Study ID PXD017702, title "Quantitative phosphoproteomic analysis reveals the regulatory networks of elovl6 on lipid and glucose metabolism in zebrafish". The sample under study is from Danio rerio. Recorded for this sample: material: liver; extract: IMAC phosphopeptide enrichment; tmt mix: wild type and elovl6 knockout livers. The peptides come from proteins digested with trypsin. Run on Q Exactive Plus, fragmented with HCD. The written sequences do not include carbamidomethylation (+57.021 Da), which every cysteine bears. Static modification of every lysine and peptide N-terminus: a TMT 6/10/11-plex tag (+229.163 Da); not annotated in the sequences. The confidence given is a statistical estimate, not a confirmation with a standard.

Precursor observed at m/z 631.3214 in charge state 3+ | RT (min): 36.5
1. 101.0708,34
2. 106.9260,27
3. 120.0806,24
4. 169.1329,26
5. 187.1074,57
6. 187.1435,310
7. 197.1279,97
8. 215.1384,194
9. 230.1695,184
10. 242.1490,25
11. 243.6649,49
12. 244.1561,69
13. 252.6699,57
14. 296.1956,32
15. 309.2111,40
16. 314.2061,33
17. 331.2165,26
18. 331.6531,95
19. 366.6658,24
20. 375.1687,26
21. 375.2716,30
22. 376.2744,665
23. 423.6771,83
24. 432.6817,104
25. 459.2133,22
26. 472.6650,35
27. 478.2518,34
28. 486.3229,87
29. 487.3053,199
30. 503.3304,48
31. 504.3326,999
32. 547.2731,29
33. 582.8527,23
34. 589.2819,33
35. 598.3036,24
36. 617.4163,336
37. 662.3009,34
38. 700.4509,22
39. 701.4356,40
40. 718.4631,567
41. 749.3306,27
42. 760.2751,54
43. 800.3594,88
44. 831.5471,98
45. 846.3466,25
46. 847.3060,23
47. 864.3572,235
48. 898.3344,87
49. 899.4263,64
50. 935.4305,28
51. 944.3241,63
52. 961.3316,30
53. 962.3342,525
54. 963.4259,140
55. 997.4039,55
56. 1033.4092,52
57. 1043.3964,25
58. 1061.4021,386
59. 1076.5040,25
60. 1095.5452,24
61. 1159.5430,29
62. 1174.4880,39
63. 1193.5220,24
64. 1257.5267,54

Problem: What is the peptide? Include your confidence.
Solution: TM[+15.9949]S[+79.9663]DSDVITLQK
Estimated probability: 99%

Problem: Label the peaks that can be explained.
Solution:
m/z 101.0708: imm. Q
m/z 187.1435: int IT-CO
m/z 197.1279: int IT-H2O
m/z 215.1384: int IT
m/z 230.1695: intact tag
m/z 242.1490: int LQ
m/z 244.1561: y2-NH3++
m/z 252.6699: y2++
m/z 296.1956: int VIT-H2O
m/z 309.2111: y3++
m/z 314.2061: int VIT
m/z 331.2165: b1+
m/z 376.2744: y1+
m/z 478.2518: b2+
m/z 486.3229: y2-H2O+
m/z 487.3053: y2-NH3+
m/z 504.3326: y2+
m/z 547.2731: b3-H3PO4+
m/z 617.4163: y3+
m/z 662.3009: b4-H3PO4+
m/z 700.4509: y4-H2O+
m/z 701.4356: y4-NH3+
m/z 718.4631: y4+
m/z 749.3306: b5-H3PO4+
m/z 760.2751: b4+
m/z 831.5471: y5+
m/z 847.3060: b5+
m/z 864.3572: b6-H3PO4+
m/z 898.3344: b6-CH4SO+
m/z 944.3241: b6-H2O+
m/z 962.3342: b6+
m/z 963.4259: b7-H3PO4+
m/z 997.4039: b7-CH4SO+
m/z 1033.4092: a7+
m/z 1043.3964: b7-H2O+
m/z 1061.4021: b7+
m/z 1076.5040: b8-H3PO4+
m/z 1174.4880: b8+
m/z 1257.5267: b9-H2O+

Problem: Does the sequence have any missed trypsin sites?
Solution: Missed sites: 0.

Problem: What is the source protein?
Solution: Exocyst complex component 3-like protein 4 isoform X1 (exoc3l4, A0AC58H1A7), residues 143 to 154.

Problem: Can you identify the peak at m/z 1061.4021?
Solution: m/z 1061.4021 = b7+; the first 7 residues (TMSDSDV), charge 1+.